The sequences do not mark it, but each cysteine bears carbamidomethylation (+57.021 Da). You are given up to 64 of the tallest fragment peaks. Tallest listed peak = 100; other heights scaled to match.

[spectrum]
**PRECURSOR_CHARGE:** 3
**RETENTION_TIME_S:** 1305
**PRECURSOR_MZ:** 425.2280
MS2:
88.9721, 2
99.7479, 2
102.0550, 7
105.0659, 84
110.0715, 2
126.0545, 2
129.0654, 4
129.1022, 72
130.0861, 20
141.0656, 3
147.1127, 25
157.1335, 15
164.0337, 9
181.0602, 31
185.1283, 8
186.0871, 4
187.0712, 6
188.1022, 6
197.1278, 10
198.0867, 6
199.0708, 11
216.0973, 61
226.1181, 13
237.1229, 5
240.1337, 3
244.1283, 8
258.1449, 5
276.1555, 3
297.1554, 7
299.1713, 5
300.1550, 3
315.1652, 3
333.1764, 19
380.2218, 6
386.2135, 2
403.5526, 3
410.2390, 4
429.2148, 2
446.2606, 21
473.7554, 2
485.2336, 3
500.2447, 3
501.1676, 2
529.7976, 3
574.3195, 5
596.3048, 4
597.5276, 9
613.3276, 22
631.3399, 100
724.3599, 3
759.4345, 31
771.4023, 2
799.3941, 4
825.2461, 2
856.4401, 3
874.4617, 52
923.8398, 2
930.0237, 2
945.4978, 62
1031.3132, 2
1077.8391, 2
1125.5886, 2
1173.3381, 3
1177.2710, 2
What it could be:
  SQIADKGQLGEK	99%
Monoisotopic mass: 1272.6674 Da
Share of listed intensity explained: 71%
Cleavages seen: 10 of 11
Residues the ladder does not order: S1-Q2
Fragment ions:
- y1, 147.1127
- y2, 276.1555
- y3, 333.1764
- y4, 446.2606
- y5, 574.3195
- y6, 631.3399
- y7, 759.4345
- y7²⁺, 380.2218
- y8, 874.4617
- y9, 945.4978
- y10²⁺, 529.7976
- b2, 216.0973
- y1-H2O, 129.1022
- y1-NH3, 130.0861
- y2-H2O, 258.1449
- y3-H2O, 315.1652
- y6-H2O, 613.3276
- b2-H2O, 198.0867
- b2-NH3, 199.0708
- a2, 188.1022
- IA-CO internal, 157.1335
- IA internal, 185.1283
- GQ internal, 186.0871
- AD internal, 187.0712
- DK internal, 244.1283
- GQL internal, 299.1713
- IAD internal, 300.1550
- E immonium, 102.0550

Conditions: Sample organism: Schistosoma mansoni. Recorded for this sample: material: esophageal fragment of adult worm; time: adult, 45 days after mouse infection. Proteins were proteolysed with trypsin. The measurements were made on Q Exactive HF.